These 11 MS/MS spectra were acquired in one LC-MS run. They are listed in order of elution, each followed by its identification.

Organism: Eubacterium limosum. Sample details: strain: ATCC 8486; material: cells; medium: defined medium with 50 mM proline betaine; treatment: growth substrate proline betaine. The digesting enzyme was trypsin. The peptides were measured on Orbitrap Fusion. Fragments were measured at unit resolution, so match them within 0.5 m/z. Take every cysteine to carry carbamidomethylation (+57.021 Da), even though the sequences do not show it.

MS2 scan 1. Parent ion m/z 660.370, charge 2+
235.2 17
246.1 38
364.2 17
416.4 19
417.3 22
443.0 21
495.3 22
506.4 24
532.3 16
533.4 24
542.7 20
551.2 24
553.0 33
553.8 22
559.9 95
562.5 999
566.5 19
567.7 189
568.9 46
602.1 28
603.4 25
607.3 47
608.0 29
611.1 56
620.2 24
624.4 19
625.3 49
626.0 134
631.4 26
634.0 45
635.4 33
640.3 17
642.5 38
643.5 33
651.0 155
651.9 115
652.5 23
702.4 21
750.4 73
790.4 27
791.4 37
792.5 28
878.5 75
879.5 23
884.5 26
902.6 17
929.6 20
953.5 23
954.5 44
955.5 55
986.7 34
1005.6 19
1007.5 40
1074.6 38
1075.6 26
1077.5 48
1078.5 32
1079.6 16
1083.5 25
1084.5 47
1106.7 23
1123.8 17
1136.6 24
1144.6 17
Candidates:
- VPHGEAGIVVDVK (confidence 90%)
Modifications: none | Formula: C59H98N16O18 | Backbone bonds with an ion: 3 of 12 | Protein's organism: Eubacterium limosum | Order not shown by the fragments: V1-P2, G4-D11, V12-K13
Peak identities: 246.1 y2, 986.7 y10, 562.5 y11++, 1074.6 b11, 1106.7 y11-NH3, 651.0 parent-H2O++, 1075.6 b11 M+1

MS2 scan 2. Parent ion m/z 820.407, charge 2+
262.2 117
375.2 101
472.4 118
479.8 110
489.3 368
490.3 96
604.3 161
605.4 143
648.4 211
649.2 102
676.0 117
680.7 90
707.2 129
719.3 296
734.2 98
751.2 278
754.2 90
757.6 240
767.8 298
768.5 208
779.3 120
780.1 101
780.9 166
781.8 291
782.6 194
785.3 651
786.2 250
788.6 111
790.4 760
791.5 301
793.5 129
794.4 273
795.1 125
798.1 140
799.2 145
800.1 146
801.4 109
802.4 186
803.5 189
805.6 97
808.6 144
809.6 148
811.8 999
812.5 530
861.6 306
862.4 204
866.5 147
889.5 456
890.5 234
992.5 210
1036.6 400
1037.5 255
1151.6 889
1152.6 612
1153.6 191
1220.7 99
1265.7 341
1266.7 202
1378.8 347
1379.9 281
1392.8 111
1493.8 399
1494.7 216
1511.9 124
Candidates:
- RFGTGEAVAFDNIDK (confidence 99%)
Modifications: none | Formula: C72H110N20O24 | Backbone bonds with an ion: 8 of 14 | Order not shown by the fragments: R1-E6, V8-A9
Peak identities: 262.2 y2, 375.2 y3, 489.3 y4, 604.3 y5, 992.5 y9, 648.4 b6, 719.3 b7, 889.5 b9, 1036.6 b10, 1151.6 b11, 1265.7 b12, 1378.8 b13, 1493.8 b14, 801.4 b8-NH3, 811.8 parent-H2O++, 490.3 y4 M+1, 649.2 b6 M+1, 890.5 b9 M+1, 1037.5 b10 M+1, 1152.6 b11 M+1, 1266.7 b12 M+1, 1379.9 b13 M+1, 1494.7 b14 M+1

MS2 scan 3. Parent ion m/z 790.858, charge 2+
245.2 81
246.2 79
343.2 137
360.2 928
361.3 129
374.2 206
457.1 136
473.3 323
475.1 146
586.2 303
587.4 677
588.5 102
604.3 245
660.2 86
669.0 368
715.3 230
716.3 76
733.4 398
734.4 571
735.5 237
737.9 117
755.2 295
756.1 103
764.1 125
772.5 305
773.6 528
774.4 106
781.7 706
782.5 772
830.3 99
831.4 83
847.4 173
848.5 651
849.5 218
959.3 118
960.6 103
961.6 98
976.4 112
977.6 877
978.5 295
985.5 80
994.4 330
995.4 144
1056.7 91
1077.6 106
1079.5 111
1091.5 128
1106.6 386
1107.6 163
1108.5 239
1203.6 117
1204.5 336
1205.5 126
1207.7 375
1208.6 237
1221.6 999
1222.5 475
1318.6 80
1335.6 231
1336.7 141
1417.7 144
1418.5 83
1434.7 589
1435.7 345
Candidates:
- DEETEENFNINVK (confidence 99%)
Modifications: none | Formula: C66H101N17O28 | Backbone bonds with an ion: 11 of 12 | Protein's organism: Eubacterium limosum | Order not shown by the fragments: D1-E2
Peak identities: 360.2 y3, 473.3 y4, 587.4 y5, 734.4 y6, 848.5 y7, 977.6 y8, 1106.6 y9, 1207.7 y10, 1336.7 y11, 669.0 y11++, 245.2 b2, 374.2 b3, 475.1 b4, 604.3 b5, 847.4 b7, 994.4 b8, 1108.5 b9, 1221.6 b10, 1335.6 b11, 1434.7 b12, 343.2 y3-NH3, 586.2 b5-H2O, 715.3 b6-H2O, 830.3 b7-NH3, 976.4 b8-H2O, 1091.5 b9-NH3, 1203.6 b10-H2O, 1204.5 b10-NH3, 1318.6 b11-NH3, 1417.7 b12-NH3, 733.4 b6 or y12++, 781.7 parent-H2O++, 361.3 y3 M+1, 588.5 y5 M+1, 735.5 y6 M+1, 849.5 y7 M+1, 978.5 y8 M+1, 995.4 b8 M+1, 1107.6 y9 M+1, 1205.5 b10-NH3 M+1, 1208.6 y10 M+1, 1222.5 b10 M+1, 1418.5 b12-NH3 M+1, 1435.7 b12 M+1

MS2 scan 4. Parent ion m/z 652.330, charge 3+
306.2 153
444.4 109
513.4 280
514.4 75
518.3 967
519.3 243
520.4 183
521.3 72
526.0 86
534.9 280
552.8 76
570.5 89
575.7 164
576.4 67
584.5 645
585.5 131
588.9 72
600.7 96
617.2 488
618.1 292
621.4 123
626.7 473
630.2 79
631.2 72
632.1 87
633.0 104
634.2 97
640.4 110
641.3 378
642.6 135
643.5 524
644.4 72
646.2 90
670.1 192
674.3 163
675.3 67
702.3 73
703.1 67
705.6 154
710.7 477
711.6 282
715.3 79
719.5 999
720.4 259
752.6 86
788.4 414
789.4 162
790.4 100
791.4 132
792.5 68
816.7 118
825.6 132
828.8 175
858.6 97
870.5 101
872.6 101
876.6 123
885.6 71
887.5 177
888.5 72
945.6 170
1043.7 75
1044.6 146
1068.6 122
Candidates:
- LHELYQNGLVNGVPDMR (confidence 90%)
Modifications: none | Formula: C85H135N25O26S | Backbone bonds with an ion: 6 of 16 | Order not shown by the fragments: L1-L9, P14-D15, M16-R17
Peak identities: 306.2 y2, 518.3 y4, 617.2 y5, 674.3 y6, 788.4 y7, 887.5 y8, 444.4 y8++, 1068.6 b9, 534.9 b9++, 584.5 b10++, 641.3 b11++, 670.1 b12++, 719.5 b13++, 825.6 b15++, 870.5 a7 or y8-NH3, 519.3 y4 M+1, 675.3 y6 M+1, 789.4 y7 M+1, 888.5 y8 M+1

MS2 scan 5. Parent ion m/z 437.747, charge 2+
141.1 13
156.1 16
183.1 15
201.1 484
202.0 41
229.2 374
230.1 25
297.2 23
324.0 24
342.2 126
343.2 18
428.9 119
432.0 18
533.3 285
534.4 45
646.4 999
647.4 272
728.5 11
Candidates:
- DILGDLTK (confidence 90%)
Modifications: none | Formula: C38H67N9O14 | Backbone bonds with an ion: 3 of 7 | Protein's organism: Eubacterium limosum | Order not shown by the fragments: D1-I2, G4-T7
Peak identities: 533.3 y5, 646.4 y6, 324.0 y6++, 229.2 b2, 342.2 b3, 728.5 b7, 201.1 a2, 428.9 parent-H2O++, 534.4 y5 M+1, 647.4 y6 M+1

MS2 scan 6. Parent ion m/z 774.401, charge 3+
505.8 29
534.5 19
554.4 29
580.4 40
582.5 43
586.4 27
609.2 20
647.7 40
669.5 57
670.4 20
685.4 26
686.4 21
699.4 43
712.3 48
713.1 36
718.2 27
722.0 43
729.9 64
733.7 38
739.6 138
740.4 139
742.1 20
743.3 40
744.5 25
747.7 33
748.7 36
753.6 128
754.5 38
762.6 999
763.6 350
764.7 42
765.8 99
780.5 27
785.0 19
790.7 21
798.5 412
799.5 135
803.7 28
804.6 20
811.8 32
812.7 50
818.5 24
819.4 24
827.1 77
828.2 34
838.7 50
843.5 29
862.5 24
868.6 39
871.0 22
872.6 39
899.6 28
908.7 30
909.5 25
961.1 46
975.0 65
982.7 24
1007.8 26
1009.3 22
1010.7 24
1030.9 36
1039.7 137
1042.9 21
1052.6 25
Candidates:
- IEDDILVTENGPENLSPQIPK (confidence 90%)
Modifications: none | Formula: C101H165N25O37 | Backbone bonds with an ion: 7 of 20 | Order not shown by the fragments: I1-I5, E9-L15, P17-I19, P20-K21
Peak identities: 582.5 y5, 669.5 y6, 762.6 y14++, 586.4 b5, 699.4 b6, 798.5 b7, 899.6 b8, 1039.7 b19++, 753.6 y14-H2O++, 670.4 y6 M+1, 799.5 b7 M+1

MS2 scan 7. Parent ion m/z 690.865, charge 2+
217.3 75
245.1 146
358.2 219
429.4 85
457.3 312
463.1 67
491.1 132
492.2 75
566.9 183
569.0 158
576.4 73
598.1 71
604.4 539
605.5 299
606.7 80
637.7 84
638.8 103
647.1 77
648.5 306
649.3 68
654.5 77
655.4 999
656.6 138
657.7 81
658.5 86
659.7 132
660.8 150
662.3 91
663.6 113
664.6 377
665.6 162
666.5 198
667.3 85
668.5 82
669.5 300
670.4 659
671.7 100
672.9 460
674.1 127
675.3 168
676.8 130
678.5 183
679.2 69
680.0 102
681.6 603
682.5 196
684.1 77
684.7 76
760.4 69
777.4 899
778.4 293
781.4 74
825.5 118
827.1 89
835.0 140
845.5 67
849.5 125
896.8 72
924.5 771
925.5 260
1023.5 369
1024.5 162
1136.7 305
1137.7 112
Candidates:
- MIIVFPSYEGPK (confidence 99%)
Modifications: none | Formula: C66H101N13O17S | Backbone bonds with an ion: 4 of 11 | Order not shown by the fragments: M1-I2, P6-K12
Peak identities: 777.4 y7, 924.5 y8, 1023.5 y9, 1136.7 y10, 569.0 y10++, 245.1 b2, 358.2 b3, 457.3 b4, 604.4 b5, 217.3 a2, 429.4 a4, 576.4 a5, 681.6 parent-H2O++, 778.4 y7 M+1, 925.5 y8 M+1, 1024.5 y9 M+1

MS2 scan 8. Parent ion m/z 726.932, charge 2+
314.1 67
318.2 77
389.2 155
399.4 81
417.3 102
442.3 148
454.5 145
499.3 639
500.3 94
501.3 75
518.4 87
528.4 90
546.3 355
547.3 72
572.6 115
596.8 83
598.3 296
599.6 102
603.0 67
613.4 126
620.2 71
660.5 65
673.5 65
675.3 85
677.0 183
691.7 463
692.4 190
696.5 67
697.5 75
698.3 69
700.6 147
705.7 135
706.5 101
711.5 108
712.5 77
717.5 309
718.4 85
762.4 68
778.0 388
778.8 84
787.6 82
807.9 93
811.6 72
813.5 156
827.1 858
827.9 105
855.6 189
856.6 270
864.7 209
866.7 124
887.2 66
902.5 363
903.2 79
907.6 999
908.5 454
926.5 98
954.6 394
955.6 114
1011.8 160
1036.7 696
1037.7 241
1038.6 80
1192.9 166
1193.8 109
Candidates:
- LFGVEPLVVGPGIR (confidence 99%)
Modifications: none | Formula: C69H113N17O17 | Backbone bonds with an ion: 8 of 13 | Protein's organism: Eubacterium limosum | Order not shown by the fragments: L1-F2, P6-L7, P11-R14
Peak identities: 442.3 y4, 499.3 y5, 598.3 y6, 697.5 y7, 907.6 y9, 454.5 y9++, 1036.7 y10, 1192.9 y12, 318.2 b3, 417.3 b4, 546.3 b5, 855.6 b8, 954.6 b9, 1011.8 b10, 399.4 b4-H2O, 528.4 b5-H2O, 389.2 a4, 518.4 a5, 717.5 parent-H2O++, 500.3 y5 M+1, 547.3 b5 M+1, 908.5 y9 M+1, 955.6 b9 M+1, 1037.7 y10 M+1, 1193.8 y12 M+1

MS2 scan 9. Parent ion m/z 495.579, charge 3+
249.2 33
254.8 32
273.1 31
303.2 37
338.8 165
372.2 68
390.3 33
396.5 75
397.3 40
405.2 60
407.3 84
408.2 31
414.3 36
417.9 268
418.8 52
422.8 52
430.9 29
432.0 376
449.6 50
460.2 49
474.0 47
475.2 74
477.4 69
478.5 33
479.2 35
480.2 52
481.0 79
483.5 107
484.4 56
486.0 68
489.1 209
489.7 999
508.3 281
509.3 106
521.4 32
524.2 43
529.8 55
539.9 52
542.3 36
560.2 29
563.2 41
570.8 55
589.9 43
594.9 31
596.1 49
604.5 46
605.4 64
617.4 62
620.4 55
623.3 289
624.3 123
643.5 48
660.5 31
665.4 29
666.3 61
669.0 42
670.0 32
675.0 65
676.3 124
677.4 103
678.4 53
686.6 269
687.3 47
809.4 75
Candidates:
- LYHFDWDTFLK (confidence 99%)
Modifications: none | Formula: C74H97N15O18 | Backbone bonds with an ion: 6 of 10 | Protein's organism: Eubacterium limosum | Order not shown by the fragments: Y2-H3, F4-D5, F9-K11
Peak identities: 407.3 y3, 508.3 y4, 623.3 y5, 809.4 y6, 405.2 y6++, 686.6 y10++, 414.3 b3, 676.3 b5, 338.8 b5++, 432.0 b6++, 489.1 b7++, 249.2 a2, 408.2 y3 M+1, 509.3 y4 M+1, 624.3 y5 M+1

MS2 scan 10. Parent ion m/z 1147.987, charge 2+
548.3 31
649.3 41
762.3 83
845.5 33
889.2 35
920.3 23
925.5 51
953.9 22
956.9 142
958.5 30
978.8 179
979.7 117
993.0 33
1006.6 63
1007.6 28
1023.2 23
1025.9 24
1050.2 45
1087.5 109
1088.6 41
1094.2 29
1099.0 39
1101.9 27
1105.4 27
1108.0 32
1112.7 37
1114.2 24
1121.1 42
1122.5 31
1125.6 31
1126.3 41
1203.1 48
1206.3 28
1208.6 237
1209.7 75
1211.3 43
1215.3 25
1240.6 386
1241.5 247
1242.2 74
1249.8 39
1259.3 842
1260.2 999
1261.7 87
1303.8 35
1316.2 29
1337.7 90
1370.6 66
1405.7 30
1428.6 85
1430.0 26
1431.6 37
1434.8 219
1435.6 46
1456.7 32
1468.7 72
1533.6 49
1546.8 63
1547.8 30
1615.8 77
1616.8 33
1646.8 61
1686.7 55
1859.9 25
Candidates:
- DESGGYAFMEPWYLTSNDGR (confidence 90%)
Modifications: none | Formula: C101H139N25O35S | Backbone bonds with an ion: 8 of 19 | Protein's organism: Eubacterium limosum | Order not shown by the fragments: D1-A7, P11-W12, S16-R20
Peak identities: 548.3 y5, 649.3 y6, 762.3 y7, 925.5 y8, 1208.6 y10, 1337.7 y11, 1468.7 y12, 1615.8 y13, 958.5 b9, 1087.5 b10, 1370.6 b12, 1533.6 b13, 1646.8 b14, 1088.6 b10 M+1, 1209.7 y10 M+1, 1616.8 y13 M+1

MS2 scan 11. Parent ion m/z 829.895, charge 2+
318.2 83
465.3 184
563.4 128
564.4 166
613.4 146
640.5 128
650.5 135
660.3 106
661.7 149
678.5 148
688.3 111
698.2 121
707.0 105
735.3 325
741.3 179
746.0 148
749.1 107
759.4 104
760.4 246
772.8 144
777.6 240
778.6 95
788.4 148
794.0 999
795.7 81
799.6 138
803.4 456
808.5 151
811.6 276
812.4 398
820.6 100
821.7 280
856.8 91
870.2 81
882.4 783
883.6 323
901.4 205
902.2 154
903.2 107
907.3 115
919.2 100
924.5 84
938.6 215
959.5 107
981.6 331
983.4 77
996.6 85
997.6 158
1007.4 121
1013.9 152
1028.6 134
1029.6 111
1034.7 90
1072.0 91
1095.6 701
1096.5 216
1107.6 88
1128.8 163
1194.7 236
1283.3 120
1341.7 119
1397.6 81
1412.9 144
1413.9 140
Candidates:
- VFAFVNVFGDWDDK (confidence 99%)
Modifications: none | Formula: C80H107N17O22 | Backbone bonds with an ion: 9 of 13 | Order not shown by the fragments: V1-F2, G9-D10, W11-D12, D13-K14
Peak identities: 563.4 y4, 735.3 y6, 882.4 y7, 981.6 y8, 1095.6 y9, 1194.7 y10, 1341.7 y11, 1412.9 y12, 707.0 y12++, 318.2 b3, 465.3 b4, 564.4 b5, 678.5 b6, 777.6 b7, 924.5 b8, 1397.6 b12, 759.4 b7-H2O, 760.4 b7-NH3, 650.5 a6, 778.6 b7 M+1, 1096.5 y9 M+1, 1413.9 y12 M+1